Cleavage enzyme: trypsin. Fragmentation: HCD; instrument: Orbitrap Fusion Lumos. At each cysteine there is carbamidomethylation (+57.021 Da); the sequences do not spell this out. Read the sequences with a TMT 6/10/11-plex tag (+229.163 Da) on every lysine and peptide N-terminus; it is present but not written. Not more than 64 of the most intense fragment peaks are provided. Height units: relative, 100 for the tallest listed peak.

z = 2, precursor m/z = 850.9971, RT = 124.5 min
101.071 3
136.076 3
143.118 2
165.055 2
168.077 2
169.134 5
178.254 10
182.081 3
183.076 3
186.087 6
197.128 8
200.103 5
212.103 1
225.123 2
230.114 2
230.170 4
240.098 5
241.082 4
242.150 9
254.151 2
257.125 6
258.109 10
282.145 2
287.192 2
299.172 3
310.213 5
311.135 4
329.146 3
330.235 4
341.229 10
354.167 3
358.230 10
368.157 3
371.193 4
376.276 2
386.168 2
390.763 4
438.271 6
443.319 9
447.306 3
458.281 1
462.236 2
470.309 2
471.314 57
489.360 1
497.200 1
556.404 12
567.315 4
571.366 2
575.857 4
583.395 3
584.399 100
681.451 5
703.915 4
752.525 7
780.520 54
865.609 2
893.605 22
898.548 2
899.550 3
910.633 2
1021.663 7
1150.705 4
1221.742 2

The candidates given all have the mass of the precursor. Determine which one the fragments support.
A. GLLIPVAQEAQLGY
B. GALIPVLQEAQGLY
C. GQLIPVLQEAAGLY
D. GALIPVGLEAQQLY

Which one? B, GALIPVLQEAQGLY. The matched b and y ions number 6 for A, 11 for B, 2 for C and 8 for D.

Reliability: secure
Fragment assignments: 182.081 y1, 287.192 b1, 358.230 b2, 471.314 b3, 584.399 b4, 681.451 b5, 780.520 b6, 893.605 b7, 1021.663 b8, 1150.705 b9, 1221.742 b10, 462.236 y4-18, 330.235 a2, 443.319 a3, 556.404 a4, 752.525 a6, 865.609 a7, 169.134 int. PV-28, 186.087 int. QG, 197.128 int. PV, 200.103 int. AQ, 230.114 int. QE-28, 240.098 int. QE-18, 242.150 int. LQ, 257.125 int. AQG, 258.109 int. QE, 299.172 int. QGL, 310.213 int. IPV, 311.135 int. QEA-18, 329.146 int. QEA, 371.193 int. LQE, 386.168 int. EAQG, 438.271 int. PVLQ, 567.315 int. PVLQE, 101.071 imm. Q, 136.076 imm. Y, 230.170 tag ion